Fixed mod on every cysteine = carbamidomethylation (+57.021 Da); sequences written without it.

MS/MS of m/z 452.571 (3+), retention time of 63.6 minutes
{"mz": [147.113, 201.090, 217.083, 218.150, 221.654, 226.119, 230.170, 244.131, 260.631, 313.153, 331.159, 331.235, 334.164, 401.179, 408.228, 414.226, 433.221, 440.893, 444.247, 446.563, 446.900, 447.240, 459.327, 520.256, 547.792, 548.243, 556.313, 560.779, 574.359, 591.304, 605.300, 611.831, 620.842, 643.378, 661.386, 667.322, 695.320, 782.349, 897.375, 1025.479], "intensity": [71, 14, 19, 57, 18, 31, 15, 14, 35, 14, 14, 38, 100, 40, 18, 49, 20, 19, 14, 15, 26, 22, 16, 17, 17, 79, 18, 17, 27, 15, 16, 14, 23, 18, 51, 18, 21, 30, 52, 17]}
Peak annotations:
  147.113 y1 +K
  218.150 y2 +A
  331.235 y3 +I
  459.327 y4 +K
  230.170 y4++
  574.359 y5 +D
  661.386 y6 +S
  556.313 y9++ +RFF
  620.842 y10++ +E
  414.226 y10+++
  401.179 b3 +DER
  201.090 b3++
  548.243 b4 +F
  695.320 b5 +F
  782.349 b6 +S
  897.375 b7 +D
  1025.479 b8 +K
  605.300 b10++ +IA
  221.654 y4-NH3++
  643.378 y6-H2O
  611.831 y10-H2O++
  560.779 b9-H2O++
  217.083 a2
  520.256 a4
  667.322 a5
  446.563 precursor-H2O+++
  446.900 precursor-NH3+++
  244.131 DK internal
  313.153 SDK-H2O internal
  331.159 SDK internal
  433.221 ERF internal
  444.247 SDKI internal
Putative peptide: DERFFSDKIAK (prob. 99%)
Modified residues: none | Elemental formula: C61H94N16O19 | Calculated mass: 1354.6881 Da | Explained intensity: 77% | Protein's organism: Bos taurus

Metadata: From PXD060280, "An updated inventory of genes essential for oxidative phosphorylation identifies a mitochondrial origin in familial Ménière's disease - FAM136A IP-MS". The material is from Homo sapiens. Proteolytic enzyme: trypsin. Fragmentation: HCD; instrument: Orbitrap Exploris 480.